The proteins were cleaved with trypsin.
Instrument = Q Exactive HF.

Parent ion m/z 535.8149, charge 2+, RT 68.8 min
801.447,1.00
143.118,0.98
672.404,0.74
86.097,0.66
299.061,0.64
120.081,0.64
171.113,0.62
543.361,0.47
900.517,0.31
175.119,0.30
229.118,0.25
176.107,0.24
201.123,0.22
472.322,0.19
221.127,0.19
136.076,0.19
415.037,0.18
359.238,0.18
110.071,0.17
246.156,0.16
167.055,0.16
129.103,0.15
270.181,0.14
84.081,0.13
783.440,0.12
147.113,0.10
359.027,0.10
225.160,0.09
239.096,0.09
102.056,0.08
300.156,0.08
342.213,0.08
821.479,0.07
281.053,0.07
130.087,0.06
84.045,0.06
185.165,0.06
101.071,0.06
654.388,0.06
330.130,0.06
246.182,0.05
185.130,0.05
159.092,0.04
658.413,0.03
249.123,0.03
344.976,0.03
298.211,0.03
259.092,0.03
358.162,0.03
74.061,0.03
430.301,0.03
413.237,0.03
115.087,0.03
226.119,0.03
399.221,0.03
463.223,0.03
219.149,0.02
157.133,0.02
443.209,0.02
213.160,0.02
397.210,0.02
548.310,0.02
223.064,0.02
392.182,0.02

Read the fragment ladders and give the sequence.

Precursor: m/z 535.8149; charge: 2+; neutral mass: 1069.615 Da.

Reading from the C-terminal end, the y series starts at water plus a proton (19.018):
y1 175.119: +156.101 = R
y2 246.156: +71.037 = A
y3 359.238: +113.082 = L/I
y4 472.322: +113.084 = L/I
y5 543.361: +71.039 = A
y6 672.404: +129.043 = E
y7 801.447: +129.043 = E
y8 900.517: +99.070 = V
From the end of the y ladder to the whole peptide (MH+): 170.11 = maybe A + V, or G + L/I; order not shown

b series, N-terminal end first, starting from the mass of a proton (1.007):
b2 171.113: +170.106 = maybe A + V, or G + L/I; order not shown
b3 270.181: +99.068 = V
b4 399.221: +129.040 = E

Sequence with mass gaps: [170.106]VEEALLAR. L is written for L/I.

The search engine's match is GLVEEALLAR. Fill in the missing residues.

Gap 170.106 -> GL (170.106)
Total: 1069.613 Da calculated, 1069.615 Da from the precursor.

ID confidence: firm
Fragment annotation:
ion	m/z
E-H2O immonium	84.045
L/I immonium	86.097
E immonium	102.056
a2	143.118
int(AL-CO)	157.133
b2	171.113
y1	175.119
int(AL)	185.130
int(LV-CO)	185.165
int(VE-CO)	201.123
int(LV)	213.160
int(VE)	229.118
y2	246.156
int(EE)	259.092
b3	270.181
int(ALL)	298.211
int(EEA)	330.130
y3-NH3	342.213
int(VEE)	358.162
y3	359.238
b4	399.221
y4	472.322
y5	543.361
y6-H2O	654.388
y6	672.404
y7-H2O	783.440
y7	801.447
y8	900.517